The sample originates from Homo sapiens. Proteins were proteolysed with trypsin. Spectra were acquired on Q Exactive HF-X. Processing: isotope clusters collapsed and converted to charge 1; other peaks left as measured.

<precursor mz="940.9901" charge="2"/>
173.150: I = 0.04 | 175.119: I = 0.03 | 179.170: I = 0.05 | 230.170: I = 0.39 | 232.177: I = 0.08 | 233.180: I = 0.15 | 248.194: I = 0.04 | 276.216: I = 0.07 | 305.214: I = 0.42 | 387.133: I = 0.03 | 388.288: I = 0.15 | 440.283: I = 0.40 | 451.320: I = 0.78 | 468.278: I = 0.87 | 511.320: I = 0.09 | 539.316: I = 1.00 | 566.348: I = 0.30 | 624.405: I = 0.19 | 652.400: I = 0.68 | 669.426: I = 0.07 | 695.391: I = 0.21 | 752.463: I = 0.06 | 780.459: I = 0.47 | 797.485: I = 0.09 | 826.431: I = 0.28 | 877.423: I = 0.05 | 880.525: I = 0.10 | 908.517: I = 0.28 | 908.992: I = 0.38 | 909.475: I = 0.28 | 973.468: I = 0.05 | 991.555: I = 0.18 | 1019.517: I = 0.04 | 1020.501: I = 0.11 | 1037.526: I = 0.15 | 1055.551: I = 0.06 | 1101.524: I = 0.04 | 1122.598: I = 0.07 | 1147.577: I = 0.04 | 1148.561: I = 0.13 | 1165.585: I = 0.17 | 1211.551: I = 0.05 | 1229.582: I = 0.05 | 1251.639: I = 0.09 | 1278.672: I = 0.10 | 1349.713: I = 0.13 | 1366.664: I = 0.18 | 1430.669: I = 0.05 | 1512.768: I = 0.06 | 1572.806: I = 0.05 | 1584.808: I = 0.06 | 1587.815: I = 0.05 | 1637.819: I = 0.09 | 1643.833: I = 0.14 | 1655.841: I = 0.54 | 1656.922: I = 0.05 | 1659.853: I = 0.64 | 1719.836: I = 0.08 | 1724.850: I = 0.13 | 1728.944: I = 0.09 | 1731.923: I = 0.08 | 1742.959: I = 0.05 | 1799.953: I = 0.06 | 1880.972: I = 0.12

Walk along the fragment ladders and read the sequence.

The precursor ion (m/z 940.9901, charge 2+) has a neutral mass of 1879.966 Da.

Beginning at water plus a proton (19.018), read the y ions from the C-terminus:
y1 451.320: +432.302 = K(+304.21)
y2 566.348: +115.028 = D
y3 695.391: +129.043 = E
y4 826.431: +131.040 = M
y5 973.468: +147.037 = M(+15.99)
y6 1101.524: +128.056 = Q
y7 1229.582: +128.058 = Q
Remaining mass between the last y ion and MH+: 651.39 = a stretch that the mass alone does not identify

Series: b; read from: N-terminus; start: a proton (1.007):
b1 468.278: +467.271 = Y with the terminal +304.21
b2 539.316: +71.038 = A
b3 652.400: +113.084 = L/I
b4 780.459: +128.059 = Q
b5 908.517: +128.058 = Q
b6 1055.551: +147.034 = M(+15.99)
b(n) 1430.669: +375.118 = a stretch that the mass alone does not identify
Spacing between the final b ion and MH+ minus water: 432.29 = K(+304.21)

So the match is [TMTpro]-YAIQQM[Oxidation]MEDK[TMTpro], and its mass works out to 1879.967 Da. Note that the steps do not separate L from I.

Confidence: 99%
Peak annotations: 451.32: y1 | 566.35: y2 | 695.39: y3 | 826.43: y4 | 973.47: y5 | 1101.52: y6 | 1229.58: y7 | 468.28: b1 | 539.32: b2 | 652.40: b3 | 780.46: b4 | 908.52: b5 | 1055.55: b6 | 1430.67: b9 | 909.48: y5-CH4SO | 1037.53: y6-CH4SO | 1165.59: y7-CH4SO | 1278.67: y8-CH4SO | 1349.71: y9-CH4SO | 991.56: b6-CH4SO | 1122.60: b7-CH4SO | 1251.64: b8-CH4SO | 1366.66: b9-CH4SO | 440.28: a1 | 511.32: a2 | 624.41: a3 | 752.46: a4 | 880.53: a5 | 908.99: precursor-CH4SO^2+ | 1880.97: precursor | 305.21: whole tag